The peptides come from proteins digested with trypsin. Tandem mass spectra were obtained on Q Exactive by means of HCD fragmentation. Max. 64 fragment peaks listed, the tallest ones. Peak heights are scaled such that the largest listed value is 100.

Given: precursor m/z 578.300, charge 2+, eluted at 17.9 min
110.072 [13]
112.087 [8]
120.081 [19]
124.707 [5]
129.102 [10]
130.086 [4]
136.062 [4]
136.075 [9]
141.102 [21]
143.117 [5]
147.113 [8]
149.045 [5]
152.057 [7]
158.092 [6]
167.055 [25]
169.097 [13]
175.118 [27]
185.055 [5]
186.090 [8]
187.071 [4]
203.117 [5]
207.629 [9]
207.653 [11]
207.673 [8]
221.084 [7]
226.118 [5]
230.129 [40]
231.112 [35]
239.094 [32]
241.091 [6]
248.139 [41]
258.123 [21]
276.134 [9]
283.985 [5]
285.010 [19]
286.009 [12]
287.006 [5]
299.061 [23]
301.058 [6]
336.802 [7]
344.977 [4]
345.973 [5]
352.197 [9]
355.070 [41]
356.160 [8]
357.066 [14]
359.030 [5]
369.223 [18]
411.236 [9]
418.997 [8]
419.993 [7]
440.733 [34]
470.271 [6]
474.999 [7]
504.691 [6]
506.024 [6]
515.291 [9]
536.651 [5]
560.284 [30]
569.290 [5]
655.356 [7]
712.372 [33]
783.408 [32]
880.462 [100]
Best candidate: QFPAGGQTPPR
Probability correct: 99%
Formula: C51H78N16O15 | Matched intensity: 46% | Order not fixed by the main ion series: Q1-F2, G6-Q7
Explained peaks: 175.12 y1; 369.22 y3; 470.27 y4; 655.36 y6; 712.37 y7; 783.41 y8; 880.46 y9; 440.73 y9²⁺; 276.13 b2; 158.09 y1-NH3; 352.20 y3-NH3; 258.12 b2-H2O; 356.16 b3-NH3; 248.14 a2; 569.29 precursor-H2O²⁺; 141.10 int(PA-CO); 169.10 int(PA); 226.12 int(PAG); 112.09 immonium R-NH3; 120.08 immonium F